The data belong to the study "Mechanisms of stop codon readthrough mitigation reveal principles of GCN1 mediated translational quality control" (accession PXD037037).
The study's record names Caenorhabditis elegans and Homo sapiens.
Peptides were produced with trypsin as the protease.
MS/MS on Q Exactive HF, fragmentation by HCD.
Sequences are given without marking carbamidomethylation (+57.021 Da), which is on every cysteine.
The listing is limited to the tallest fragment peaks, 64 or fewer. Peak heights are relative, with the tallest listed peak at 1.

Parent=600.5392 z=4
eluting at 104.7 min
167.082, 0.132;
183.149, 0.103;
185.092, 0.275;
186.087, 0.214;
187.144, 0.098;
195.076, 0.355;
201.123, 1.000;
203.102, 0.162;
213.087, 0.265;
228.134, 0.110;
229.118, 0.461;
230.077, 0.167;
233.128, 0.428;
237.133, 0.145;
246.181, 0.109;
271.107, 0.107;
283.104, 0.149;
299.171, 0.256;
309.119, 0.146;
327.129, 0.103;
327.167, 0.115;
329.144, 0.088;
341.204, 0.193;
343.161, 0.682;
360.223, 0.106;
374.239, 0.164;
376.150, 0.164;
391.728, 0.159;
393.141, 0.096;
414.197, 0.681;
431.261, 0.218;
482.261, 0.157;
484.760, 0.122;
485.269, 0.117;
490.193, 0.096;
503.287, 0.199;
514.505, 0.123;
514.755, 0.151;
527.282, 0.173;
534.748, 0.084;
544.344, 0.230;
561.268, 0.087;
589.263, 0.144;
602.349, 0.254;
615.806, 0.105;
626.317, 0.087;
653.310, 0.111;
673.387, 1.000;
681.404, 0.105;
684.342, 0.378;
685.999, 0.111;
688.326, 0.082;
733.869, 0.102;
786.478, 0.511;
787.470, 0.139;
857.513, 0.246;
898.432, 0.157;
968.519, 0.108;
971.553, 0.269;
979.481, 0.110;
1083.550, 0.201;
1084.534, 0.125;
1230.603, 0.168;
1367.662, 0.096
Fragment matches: y2 +VK (246.18), y3 +N (360.22), y4 +A (431.26), y5 +L (544.34), y6 +H (681.40), y6^2 (341.20), y7^2 +T (391.73), y9 +GE (968.52), y9^2 (484.76), y10 +D (1083.55), y11 +F (1230.60), y11^2 (615.81), y12 +H (1367.66), y12^2 (684.34), y13^2 +V (733.87), y17^2 (979.48), y17^3 (653.31), y18^4 +P (514.51), b2-18 (213.09), b3-18 (327.13), a2 (203.10), int(LAN) (299.17), int(DNV) (329.14), int(PYD) (376.15), int(YDN) (393.14), int(NPYD) (490.19), int(PYDNV) (589.26), int(PYDNVV) (688.33), y18^4+i (514.76)
Sequence: ETNPYDNVVHFDGETHLANVK (confident)
Elemental formula: C105H155N29O36
Calculated monoisotopic mass: 2398.1190 Da
Intensity explained: 32%
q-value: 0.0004
Protein match: Protein TolB (tag-10, G5EG67)
Location: 54-74